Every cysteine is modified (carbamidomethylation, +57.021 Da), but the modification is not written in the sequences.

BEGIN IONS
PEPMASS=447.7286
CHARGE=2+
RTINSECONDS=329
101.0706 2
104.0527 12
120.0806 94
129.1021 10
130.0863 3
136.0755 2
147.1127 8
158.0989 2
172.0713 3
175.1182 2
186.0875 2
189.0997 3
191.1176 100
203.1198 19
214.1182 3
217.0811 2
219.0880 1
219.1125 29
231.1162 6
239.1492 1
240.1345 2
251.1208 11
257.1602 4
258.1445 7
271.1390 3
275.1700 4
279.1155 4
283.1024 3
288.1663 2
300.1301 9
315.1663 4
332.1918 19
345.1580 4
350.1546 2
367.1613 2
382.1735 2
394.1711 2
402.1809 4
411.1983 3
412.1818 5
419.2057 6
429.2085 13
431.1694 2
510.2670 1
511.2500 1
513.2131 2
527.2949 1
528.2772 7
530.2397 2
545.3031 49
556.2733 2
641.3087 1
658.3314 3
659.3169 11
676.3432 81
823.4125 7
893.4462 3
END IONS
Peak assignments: y1 +K = 147.1127, y2 +Q = 275.1700, y3 +G = 332.1918, y5 +VN = 545.3031, y6 +M = 676.3432, y7 +F = 823.4125, b2 +AF = 219.1125, b3 +M = 350.1546, y1-H2O = 129.1021, y1-NH3 = 130.0863, y2-H2O = 257.1602, y2-NH3 = 258.1445, y3-NH3 = 315.1663, y4-NH3 = 429.2085, y5-NH3 = 528.2772, y6-NH3 = 659.3169, a2 = 191.1176, int(NG) = 172.0713, int(GQ) = 186.0875, int(MV-CO) = 203.1198, int(VN) = 214.1182, int(MV) = 231.1162, int(FM-CO) = 251.1208, int(VNG) = 271.1390, int(FM) = 279.1155, int(NGQ) = 300.1301, int(MVN) = 345.1580, int(MVNG) = 402.1809, imm Q = 101.0706, imm M = 104.0527, imm F = 120.0806
Top hit: AFMVNGQK
Assignment confidence: 0.99
Modifications: none
Molecular formula: C39H63N11O11S
Precursor mass error: -0.3 ppm
Matched intensity: 90%
Measured neutral mass: 893.443 Da
Residues whose order the peaks leave open: V4-N5

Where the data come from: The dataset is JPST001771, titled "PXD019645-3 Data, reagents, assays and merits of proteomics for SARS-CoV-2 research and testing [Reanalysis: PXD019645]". Experimental condition: material: cells. Digestion protease: trypsin. Source instrument: Orbitrap Fusion Lumos.